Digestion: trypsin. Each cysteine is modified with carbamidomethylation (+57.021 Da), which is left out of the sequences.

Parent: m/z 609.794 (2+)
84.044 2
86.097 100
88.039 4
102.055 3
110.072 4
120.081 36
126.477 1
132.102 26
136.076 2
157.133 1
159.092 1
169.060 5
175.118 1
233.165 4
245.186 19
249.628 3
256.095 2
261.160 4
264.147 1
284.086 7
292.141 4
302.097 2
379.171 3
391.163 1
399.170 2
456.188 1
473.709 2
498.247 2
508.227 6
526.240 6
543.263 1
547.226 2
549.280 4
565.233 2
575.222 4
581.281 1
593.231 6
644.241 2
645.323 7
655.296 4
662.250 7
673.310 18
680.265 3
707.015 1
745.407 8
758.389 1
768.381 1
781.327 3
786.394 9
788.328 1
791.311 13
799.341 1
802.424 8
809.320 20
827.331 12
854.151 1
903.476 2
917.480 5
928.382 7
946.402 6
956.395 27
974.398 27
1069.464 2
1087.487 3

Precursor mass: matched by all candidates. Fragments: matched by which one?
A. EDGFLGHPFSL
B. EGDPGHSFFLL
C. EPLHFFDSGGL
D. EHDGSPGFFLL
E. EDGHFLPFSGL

Choose B, EGDPGHSFFLL.

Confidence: 99%
Peak identities: imm. E-H2O at 84.044 | imm. L/I at 86.097 | imm. D at 88.039 | a1 at 102.055 | imm. H at 110.072 | imm. F at 120.081 | y1 at 132.102 | b2-H2O at 169.060 | int FL-CO at 233.165 | y2 at 245.186 | int FL at 261.160 | b3-H2O at 284.086 | int PGH at 292.141 | b3 at 302.097 | int PGHS at 379.171 | int PGHSF at 526.240 | a6 at 565.233 | b6-H2O at 575.222 | b6 at 593.231 | b7-H2O at 662.250 | int PGHSFF at 673.310 | b7 at 680.265 | y6-H2O at 745.407 | a8 at 799.341 | y7-H2O at 802.424 | b8-H2O at 809.320 | b8 at 827.331 | y8 at 917.480 | a9 at 946.402 | b9-H2O at 956.395 | b9 at 974.398 | b10-H2O at 1069.464 | b10 at 1087.487